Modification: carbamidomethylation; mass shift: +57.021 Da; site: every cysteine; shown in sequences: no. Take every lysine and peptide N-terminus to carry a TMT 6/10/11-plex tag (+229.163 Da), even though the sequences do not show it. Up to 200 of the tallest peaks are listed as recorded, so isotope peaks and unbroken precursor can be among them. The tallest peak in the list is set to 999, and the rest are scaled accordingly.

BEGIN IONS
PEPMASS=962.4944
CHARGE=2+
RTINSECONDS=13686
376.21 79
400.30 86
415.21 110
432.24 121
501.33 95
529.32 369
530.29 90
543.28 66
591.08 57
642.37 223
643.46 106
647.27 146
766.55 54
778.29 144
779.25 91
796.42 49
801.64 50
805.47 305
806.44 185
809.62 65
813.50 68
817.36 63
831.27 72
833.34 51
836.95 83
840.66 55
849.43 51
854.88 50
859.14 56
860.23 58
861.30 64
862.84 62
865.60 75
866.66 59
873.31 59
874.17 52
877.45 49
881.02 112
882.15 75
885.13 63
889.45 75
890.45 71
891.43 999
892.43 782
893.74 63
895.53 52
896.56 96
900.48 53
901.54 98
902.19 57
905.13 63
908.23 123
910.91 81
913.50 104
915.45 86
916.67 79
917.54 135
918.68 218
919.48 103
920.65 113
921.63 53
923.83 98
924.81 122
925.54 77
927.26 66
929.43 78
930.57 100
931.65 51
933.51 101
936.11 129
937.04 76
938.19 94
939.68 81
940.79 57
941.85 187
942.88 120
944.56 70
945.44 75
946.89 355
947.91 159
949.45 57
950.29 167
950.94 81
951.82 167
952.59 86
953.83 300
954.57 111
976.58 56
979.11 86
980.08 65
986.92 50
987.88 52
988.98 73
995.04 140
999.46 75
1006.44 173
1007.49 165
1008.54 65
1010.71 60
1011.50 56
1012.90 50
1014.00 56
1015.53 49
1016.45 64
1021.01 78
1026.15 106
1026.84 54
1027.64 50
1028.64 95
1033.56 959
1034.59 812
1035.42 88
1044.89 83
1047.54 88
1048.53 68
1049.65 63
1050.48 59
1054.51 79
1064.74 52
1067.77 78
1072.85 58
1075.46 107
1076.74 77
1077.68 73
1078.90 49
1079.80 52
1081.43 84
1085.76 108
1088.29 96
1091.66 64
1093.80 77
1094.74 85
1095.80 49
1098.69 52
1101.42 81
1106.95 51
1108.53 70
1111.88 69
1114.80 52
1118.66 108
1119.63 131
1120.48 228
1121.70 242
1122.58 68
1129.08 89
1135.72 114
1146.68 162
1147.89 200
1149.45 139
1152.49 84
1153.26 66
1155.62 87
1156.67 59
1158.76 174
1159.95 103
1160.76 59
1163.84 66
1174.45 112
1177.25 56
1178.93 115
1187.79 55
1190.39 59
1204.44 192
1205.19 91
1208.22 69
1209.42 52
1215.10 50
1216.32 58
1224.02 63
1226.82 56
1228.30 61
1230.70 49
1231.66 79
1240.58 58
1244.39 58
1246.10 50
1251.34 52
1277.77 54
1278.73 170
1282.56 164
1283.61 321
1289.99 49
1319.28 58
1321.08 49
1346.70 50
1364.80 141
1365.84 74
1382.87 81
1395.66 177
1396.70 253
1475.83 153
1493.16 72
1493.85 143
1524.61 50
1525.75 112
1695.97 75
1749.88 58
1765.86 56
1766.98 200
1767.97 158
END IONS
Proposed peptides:
1. GLELYLDLMSQPCR [0.99]
Formula: C81[13C]4H139N20[15N]O25S2
Precursor error: -2.8 ppm
Matched intensity: 27%
Cleavages seen: 11 of 13
Order taken from the database: G1-L2, P12-C13
Assignments:
  400.30 b2
  415.21 y3-NH3
  432.24 y3
  501.33 a3
  529.32 b3
  530.29 b3 iso1
  543.28 y4-NH3
  642.37 b4
  643.46 b4 iso1
  647.27 y5
  778.29 y6
  779.25 y6 iso1
  805.47 b5
  806.44 b5 iso1
  891.43 y7
  900.48 b6-H2O
  918.68 b6
  919.48 b6 iso1
  1006.44 y8
  1015.53 b7-H2O
  1033.56 b7
  1118.66 a8
  1119.63 y9
  1146.68 b8
  1277.77 b9
  1282.56 y10
  1346.70 b10-H2O
  1364.80 b10
  1365.84 b10 iso1
  1395.66 y11
  1475.83 b11-NH3
  1749.88 b13

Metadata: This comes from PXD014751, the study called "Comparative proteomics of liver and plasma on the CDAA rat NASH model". Taxon: Rattus norvegicus. Conditions of this sample: strain: Han Wistar (RjHan:WI); time: 12 weeks on diet; diet: CDAA and CSAA animals mixed in one TMT plex. Protease: trypsin. MS instrument: Orbitrap Fusion Lumos | fragmentation: CID. Fragment m/z values are accurate only to about 0.5.